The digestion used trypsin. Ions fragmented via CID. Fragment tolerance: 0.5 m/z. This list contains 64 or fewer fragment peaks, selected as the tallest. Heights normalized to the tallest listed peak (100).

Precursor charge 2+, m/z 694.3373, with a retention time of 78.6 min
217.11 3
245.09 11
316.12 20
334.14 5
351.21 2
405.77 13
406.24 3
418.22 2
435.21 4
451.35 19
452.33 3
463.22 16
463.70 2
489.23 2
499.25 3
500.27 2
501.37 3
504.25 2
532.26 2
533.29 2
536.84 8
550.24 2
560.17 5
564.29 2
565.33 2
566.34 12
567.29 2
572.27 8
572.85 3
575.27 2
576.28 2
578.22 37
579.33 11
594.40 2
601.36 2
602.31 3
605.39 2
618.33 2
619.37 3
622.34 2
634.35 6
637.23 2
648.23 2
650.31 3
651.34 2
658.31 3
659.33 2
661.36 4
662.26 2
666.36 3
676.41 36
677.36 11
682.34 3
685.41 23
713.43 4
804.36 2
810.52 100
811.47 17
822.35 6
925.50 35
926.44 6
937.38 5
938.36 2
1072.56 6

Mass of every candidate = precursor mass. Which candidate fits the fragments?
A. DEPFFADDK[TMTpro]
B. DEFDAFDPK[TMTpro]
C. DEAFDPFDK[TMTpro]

C

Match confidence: confident, 99%
What each peak is:
- 451.35: y1
- 566.34: y2
- 713.43: y3
- 810.52: y4
- 405.77: y4++
- 925.50: y5
- 1072.56: y6
- 536.84: y6++
- 572.27: y7++
- 245.09: b2
- 316.12: b3
- 463.22: b4
- 578.22: b5
- 822.35: b7
- 937.38: b8
- 560.17: b5-H2O
- 804.36: b7-H2O
- 217.11: a2
- 435.21: a4
- 685.41: precursor-H2O++
- 452.33: y1 M+1
- 567.29: y2 M+1
- 579.33: b5 M+1
- 811.47: y4 M+1
- 926.44: y5 M+1
- 938.36: b8 M+1